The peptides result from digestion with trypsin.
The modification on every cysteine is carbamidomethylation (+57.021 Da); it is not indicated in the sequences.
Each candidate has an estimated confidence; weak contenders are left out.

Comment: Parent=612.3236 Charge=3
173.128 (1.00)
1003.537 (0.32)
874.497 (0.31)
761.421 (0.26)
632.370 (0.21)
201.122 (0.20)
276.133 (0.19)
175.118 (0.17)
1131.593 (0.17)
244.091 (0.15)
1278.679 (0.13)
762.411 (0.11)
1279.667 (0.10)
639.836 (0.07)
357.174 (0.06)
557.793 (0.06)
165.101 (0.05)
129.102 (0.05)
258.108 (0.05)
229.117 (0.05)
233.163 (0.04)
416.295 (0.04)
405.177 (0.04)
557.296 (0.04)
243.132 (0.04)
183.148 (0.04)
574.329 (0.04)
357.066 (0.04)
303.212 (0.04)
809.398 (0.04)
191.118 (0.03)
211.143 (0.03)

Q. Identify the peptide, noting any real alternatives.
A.
- SLQDIFQEIESELKR	99%

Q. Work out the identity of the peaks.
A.
- 175.118: y1+ +R
- 303.212: y2+ +K
- 416.295: y3+ +L
- 632.370: y5+ +SE
- 761.421: y6+ +E
- 874.497: y7+ +I
- 1003.537: y8+ +E
- 1131.593: y9+ +Q
- 639.836: y10++ +F
- 201.122: b2+ +SL
- 557.296: b5+ +QDI
- 557.793: y9-NH3++
- 809.398: y13-NH3++
- 173.128: a2+
- 229.117: int. DI
- 243.132: int. EI
- 244.091: int. QD
- 258.108: int. QE
- 276.133: int. FQ
- 357.174: int. LQD
- 405.177: int. FQE

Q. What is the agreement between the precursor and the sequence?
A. The calculated m/z is 612.3230, so the error is +0.9 ppm.

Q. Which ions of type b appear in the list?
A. b2 and b5.

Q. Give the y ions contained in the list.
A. y1, y2, y3, y5, y6, y7, y8, y9 and y10.

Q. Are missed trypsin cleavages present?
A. 1 found, after K14.